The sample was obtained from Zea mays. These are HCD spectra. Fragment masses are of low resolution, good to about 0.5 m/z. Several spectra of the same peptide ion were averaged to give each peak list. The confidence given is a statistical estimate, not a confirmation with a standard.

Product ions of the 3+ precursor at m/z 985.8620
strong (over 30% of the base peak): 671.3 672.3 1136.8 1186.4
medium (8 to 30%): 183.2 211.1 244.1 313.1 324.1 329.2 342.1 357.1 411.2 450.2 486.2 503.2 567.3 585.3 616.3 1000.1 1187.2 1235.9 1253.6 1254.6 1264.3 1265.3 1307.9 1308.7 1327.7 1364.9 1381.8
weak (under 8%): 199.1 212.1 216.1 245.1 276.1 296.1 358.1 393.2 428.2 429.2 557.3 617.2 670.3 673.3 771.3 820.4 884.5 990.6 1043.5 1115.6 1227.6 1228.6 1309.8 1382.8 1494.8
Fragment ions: 211.1 = b2-18 | 244.1 = y2-18 | 324.1 = b3-18 | 342.1 = b3 | 411.2 = b4-18 | 428.2 = y4-18 | 486.2 = b5 | 567.3 = b6-18 | 585.3 = b6 | 671.3 = y6 | 672.3 = y6 iso1 | 1136.8 = y20^2 | 1186.4 = y21^2 | 1235.9 = y22^2 | 1253.6 = y12 | 1254.6 = y12 iso1 | 1264.3 = y23^2 | 1307.9 = y24^2 | 1381.8 = y13 | 1382.8 = y13 iso1 | 1494.8 = y14
Top hit: EVLSGVVFQPFEEIKGELALVPQSPDK
Assignment confidence: very likely, 90%
Runners-up: nothing close
Modified residues: none | Monoisotopic mass: 2954.5641 Da | Explained intensity: 61%